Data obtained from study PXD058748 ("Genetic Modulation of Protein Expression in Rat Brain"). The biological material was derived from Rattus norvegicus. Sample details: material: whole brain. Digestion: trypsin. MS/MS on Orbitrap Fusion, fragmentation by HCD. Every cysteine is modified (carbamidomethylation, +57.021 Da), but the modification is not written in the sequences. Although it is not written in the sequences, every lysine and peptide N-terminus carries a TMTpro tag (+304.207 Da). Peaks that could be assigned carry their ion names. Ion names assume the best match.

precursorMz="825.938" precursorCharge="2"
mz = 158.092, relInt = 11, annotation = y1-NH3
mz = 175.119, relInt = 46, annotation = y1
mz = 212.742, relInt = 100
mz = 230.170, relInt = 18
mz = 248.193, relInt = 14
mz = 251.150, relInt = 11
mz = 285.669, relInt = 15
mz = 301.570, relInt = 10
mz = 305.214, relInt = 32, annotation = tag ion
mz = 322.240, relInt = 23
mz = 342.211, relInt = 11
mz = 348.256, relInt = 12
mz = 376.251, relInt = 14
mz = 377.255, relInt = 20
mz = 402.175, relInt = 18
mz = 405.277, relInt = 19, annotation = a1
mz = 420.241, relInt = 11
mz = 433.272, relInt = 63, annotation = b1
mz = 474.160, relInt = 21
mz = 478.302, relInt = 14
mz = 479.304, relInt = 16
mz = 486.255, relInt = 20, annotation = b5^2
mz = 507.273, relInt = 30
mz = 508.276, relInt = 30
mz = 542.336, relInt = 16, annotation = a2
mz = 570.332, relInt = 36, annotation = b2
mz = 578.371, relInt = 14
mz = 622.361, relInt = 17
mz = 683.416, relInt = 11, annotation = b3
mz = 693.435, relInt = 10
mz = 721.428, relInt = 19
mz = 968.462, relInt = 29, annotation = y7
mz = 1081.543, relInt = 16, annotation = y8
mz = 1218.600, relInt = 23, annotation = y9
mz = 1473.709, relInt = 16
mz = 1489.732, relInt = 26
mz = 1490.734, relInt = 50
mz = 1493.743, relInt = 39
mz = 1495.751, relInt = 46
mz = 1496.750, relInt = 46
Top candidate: QHLCQYTQLR (confidence 99%)
Elemental formula: C65[13C]7H116N20[15N]2O20S
Backbone bonds with an ion: 5 of 9
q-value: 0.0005
From protein: Growth arrest-specific protein 7 (Gas7, O55148)
Residues: 367-376
Precursor neutral mass: 1649.861 Da